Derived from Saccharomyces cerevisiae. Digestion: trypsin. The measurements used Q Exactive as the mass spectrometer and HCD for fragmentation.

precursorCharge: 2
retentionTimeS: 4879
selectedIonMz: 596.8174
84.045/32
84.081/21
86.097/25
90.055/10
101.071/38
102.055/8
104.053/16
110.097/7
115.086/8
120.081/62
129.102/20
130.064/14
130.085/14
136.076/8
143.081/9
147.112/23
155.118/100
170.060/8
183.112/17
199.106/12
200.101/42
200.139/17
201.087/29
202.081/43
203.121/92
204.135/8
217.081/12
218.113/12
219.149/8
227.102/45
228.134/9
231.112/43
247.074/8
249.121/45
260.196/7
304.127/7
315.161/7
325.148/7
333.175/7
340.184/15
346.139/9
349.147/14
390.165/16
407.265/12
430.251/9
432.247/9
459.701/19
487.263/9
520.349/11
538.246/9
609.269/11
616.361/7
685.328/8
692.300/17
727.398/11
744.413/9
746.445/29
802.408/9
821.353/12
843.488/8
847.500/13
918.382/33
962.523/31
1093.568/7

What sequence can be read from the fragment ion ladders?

Given a precursor m/z of 596.8174 and a charge of 2+, the neutral mass equals 1191.620 Da.

y series, C-terminal residue first, counted from water plus a proton (19.018):
y1 147.112: +128.094 = K
y2 260.196: +113.084 = L/I
y3 407.265: +147.069 = F
y4 520.349: +113.084 = L/I
y6 746.445: +226.096 = possibly E + P
y7 847.500: +101.055 = T
y8 962.523: +115.023 = D
y9 1093.568: +131.045 = M
From: last y ion; to: whole peptide (MH+); difference: 99.06 = V

The b ions, taken from the N-terminus, build up from a proton (1.007):
b2 231.112: +230.105 = possibly E + T, or M + V
b3 346.139: +115.027 = D

Together the steps give VMDT[gap 226.096]LFLK, with each open stretch written as its mass. Read L as L or I.

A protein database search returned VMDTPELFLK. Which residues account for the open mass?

The gap of 226.096 is PE, calculated 226.095.
Whole peptide: calculated 1191.621 Da, measured 1191.620.

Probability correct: 99%
Peak annotations: imm. E-H2O at 84.05, imm. K-NH3 at 84.08, imm. L/I at 86.10, imm. E at 102.06, imm. M at 104.05, imm. F at 120.08, y1-H2O at 129.10, y1-NH3 at 130.09, y1 at 147.11, a2 at 203.12, b2 at 231.11, y2 at 260.20, internal PEL at 340.18, b3 at 346.14, y3 at 407.27, y4 at 520.35, y6 at 746.45, y7 at 847.50, y8 at 962.52, y9 at 1093.57